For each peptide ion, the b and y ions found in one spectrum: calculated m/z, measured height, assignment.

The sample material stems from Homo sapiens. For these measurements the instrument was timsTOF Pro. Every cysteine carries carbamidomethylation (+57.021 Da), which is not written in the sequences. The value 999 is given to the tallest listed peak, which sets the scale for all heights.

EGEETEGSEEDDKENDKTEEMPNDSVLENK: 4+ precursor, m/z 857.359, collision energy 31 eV
508.256 [999] = y9(2+)
689.383 [979] = y6
804.410 [335] = y7
1015.505 [422] = y9
1060.494 [386] = y18(2+)
1146.546 [366] = y10

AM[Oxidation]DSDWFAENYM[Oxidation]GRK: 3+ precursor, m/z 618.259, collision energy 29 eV
219.080 [438] = b2
303.214 [509] = y2
360.235 [409] = y3
392.692 [647] = y6(2+)
457.213 [319] = y7(2+)
492.732 [495] = y8(2+)
507.271 [152] = y4
536.166 [438] = b5
566.266 [661] = y9(2+)
659.306 [552] = y10(2+)
670.334 [742] = y5
716.819 [395] = y11(2+)
722.245 [642] = b6
760.335 [295] = y12(2+)
784.377 [457] = y6
817.849 [999] = y13(2+)
869.313 [309] = b7
891.367 [281] = y14(2+)
913.420 [447] = y7
940.351 [166] = b8
984.457 [214] = y8
1069.393 [238] = b9
1131.525 [100] = y9

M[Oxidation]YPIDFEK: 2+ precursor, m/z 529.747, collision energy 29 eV
276.155 [26] = y2
311.106 [285] = b2
423.224 [230] = y3
521.243 [139] = b4
538.251 [331] = y4
636.270 [188] = b5
651.335 [291] = y5
748.388 [999] = y6
911.451 [139] = y7

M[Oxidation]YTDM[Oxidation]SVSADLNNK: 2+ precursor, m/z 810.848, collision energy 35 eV
261.156 [999] = y2
311.106 [898] = b2
761.379 [697] = y7
860.447 [613] = y8
1094.515 [520] = y10
1209.542 [344] = y11
1310.589 [285] = y12

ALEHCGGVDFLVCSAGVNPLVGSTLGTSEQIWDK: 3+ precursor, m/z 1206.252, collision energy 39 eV
262.140 [498] = y2
314.171 [262] = b3
448.219 [716] = y3
451.230 [338] = b4
543.737 [327] = b10(2+)
561.303 [358] = y4
600.279 [539] = b11(2+)
611.261 [167] = b5
649.814 [116] = b12(2+)
668.282 [191] = b6
682.838 [658] = y12(2+)
689.362 [273] = y5
729.829 [399] = b13(2+)
760.883 [31] = y14(2+)
773.345 [303] = b14(2+)
808.863 [184] = b15(2+)
817.425 [245] = y15(2+)
818.404 [245] = y6
824.372 [307] = b8
837.374 [276] = b16(2+)
865.952 [286] = y16(2+)
886.908 [569] = b17(2+)
905.436 [361] = y7
922.973 [569] = y17(2+)
939.399 [413] = b9
943.930 [620] = b18(2+)
972.507 [198] = y18(2+)
992.456 [620] = b19(2+)
1001.018 [259] = y19(2+)
1006.484 [535] = y8
1036.537 [416] = y20(2+)
1048.998 [130] = b20(2+)
1063.505 [999] = y9
1080.053 [136] = y21(2+)
1086.467 [170] = b10
1098.532 [883] = b21(2+)
1127.043 [300] = b22(2+)
1160.068 [436] = y22(2+)
1170.559 [286] = b23(2+)
1176.589 [338] = y10
1199.551 [235] = b11
1209.602 [242] = y23(2+)
1221.083 [573] = b24(2+)
1266.144 [252] = y24(2+)
1277.625 [235] = b25(2+)
1277.637 [222] = y11
1298.620 [31] = b12
1306.136 [153] = b26(2+)
1356.660 [225] = b27(2+)
1364.669 [133] = y12
1400.176 [109] = b28(2+)
1421.691 [95] = y13
1458.650 [92] = b13
1464.697 [259] = b29(2+)
1520.759 [75] = y14
1528.726 [160] = b30(2+)
1585.268 [44] = b31(2+)
1633.843 [106] = y15

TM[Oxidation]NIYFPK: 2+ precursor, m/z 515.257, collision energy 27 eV
249.090 [386] = b2
363.133 [491] = b3
391.234 [518] = y3
476.217 [301] = b4
554.297 [407] = y4
667.381 [380] = y5
781.424 [999] = y6
786.349 [534] = b6

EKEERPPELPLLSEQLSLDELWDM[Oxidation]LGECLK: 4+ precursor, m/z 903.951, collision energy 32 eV
420.228 [178] = y3
549.270 [969] = y4
584.262 [784] = y9(2+)
606.292 [733] = y5
640.804 [614] = y10(2+)
819.381 [178] = y13(2+)
824.433 [466] = b14(2+)
888.462 [999] = b15(2+)
1167.517 [474] = y9

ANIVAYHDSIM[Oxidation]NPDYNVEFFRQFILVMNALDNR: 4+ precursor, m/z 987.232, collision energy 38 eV
289.162 [519] = y2
299.171 [999] = b3
404.189 [438] = y3
466.735 [595] = y8(2+)
517.273 [228] = y4
542.775 [266] = b10(2+)
588.310 [519] = y5
616.292 [633] = b11(2+)
632.340 [224] = b6
653.353 [300] = y11(2+)
673.314 [566] = b12(2+)
702.353 [290] = y6
717.382 [523] = y12(2+)
779.354 [561] = b14(2+)
833.393 [480] = y7
868.967 [504] = y14(2+)
884.426 [119] = b8
917.907 [224] = b16(2+)
932.462 [233] = y8
1007.022 [352] = y16(2+)
1045.546 [290] = y9
1056.557 [519] = y17(2+)
1113.578 [328] = y18(2+)
1231.578 [185] = b11

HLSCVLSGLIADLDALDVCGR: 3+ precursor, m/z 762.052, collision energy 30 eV
392.171 [491] = y3
399.202 [290] = b7(2+)
540.797 [999] = b10(2+)
606.266 [591] = y5
719.350 [715] = y6
783.403 [839] = b15(2+)
854.419 [467] = b8

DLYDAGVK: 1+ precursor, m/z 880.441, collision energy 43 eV
374.240 [678] = y4
507.209 [419] = b4
578.246 [803] = b5
635.267 [80] = b6
652.330 [437] = y6
734.336 [508] = b7
765.414 [999] = y7